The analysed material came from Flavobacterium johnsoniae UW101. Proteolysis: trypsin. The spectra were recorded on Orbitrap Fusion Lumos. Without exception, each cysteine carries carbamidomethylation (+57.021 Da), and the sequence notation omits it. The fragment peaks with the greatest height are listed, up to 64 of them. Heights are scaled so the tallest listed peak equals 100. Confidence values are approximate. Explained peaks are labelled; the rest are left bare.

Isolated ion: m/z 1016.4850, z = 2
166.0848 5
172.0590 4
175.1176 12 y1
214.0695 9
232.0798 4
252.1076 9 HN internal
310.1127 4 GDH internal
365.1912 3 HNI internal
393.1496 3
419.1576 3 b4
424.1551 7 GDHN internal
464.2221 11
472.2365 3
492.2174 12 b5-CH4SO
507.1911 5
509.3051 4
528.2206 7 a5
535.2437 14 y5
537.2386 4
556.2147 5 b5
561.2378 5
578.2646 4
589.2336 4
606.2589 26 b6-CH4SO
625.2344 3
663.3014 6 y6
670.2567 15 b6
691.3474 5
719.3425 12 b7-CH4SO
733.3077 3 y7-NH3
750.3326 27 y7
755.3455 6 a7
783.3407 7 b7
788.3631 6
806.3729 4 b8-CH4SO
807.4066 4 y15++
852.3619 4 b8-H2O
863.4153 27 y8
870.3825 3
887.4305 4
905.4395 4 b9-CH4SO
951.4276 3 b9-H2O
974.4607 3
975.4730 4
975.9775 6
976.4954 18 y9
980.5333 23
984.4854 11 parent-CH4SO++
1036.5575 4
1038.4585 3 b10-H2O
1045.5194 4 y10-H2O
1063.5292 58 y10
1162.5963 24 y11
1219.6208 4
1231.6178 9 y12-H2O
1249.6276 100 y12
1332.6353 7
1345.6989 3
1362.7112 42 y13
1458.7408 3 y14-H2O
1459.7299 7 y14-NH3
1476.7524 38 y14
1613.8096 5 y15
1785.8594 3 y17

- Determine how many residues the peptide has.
  19 residues long.

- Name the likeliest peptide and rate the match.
  1. VM[Oxidation]GDHNISVSIISQGSSER (99%)

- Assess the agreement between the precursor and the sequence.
  The m/z should be 1016.4918 in theory, so the error is -6.7 ppm.

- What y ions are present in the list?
  y1, y5, y6, y7, y8, y9, y10, y11, y12, y13, y14, y15 and y17.

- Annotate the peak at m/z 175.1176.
  The ion y1 gives the peak at m/z 175.1176; it corresponds to the last residue (R), charge 1+.